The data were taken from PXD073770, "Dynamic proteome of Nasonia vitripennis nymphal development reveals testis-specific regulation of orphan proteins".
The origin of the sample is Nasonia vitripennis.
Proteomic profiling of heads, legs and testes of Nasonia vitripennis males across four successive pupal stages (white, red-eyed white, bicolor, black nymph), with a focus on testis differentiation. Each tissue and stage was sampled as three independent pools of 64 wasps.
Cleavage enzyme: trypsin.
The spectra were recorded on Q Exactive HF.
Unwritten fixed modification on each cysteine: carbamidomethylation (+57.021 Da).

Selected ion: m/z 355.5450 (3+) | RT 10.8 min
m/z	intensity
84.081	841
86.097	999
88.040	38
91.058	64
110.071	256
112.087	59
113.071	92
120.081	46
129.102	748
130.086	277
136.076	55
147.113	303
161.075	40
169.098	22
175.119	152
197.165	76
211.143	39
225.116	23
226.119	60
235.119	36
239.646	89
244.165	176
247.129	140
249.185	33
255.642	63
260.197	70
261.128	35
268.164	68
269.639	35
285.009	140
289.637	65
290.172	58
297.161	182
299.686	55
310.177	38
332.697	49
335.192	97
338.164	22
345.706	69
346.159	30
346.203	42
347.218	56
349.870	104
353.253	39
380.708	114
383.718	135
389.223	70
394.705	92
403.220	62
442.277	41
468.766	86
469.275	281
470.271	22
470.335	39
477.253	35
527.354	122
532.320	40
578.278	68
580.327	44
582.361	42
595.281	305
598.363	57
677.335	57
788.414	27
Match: KGNTHGPLIK [secure, 99%]
Calculated mass: 1063.6138 Da
Precursor error: -0.6 ppm
Bonds covered: 5 of 9
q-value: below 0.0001
Taxon: Nasonia vitripennis
Neutral mass: 1063.613 Da
Stretches of unproven order: G2-H5, P7-L8
Marked peaks:
ion	m/z
y1	147.113
y2	260.197
y4	470.335
y5	527.354
y9^2	468.766
b5^2	269.639
b8^2	403.220
y1-18	129.102
y1-17	130.086
b2-17	169.098
b5-17^2	261.128
b6-17^2	289.637
b7-17^2	338.164
b8-17^2	394.705
precursor-17^3	349.870
internal GPL	268.164
K-17 immonium	84.081
L/I immonium	86.097
H immonium	110.071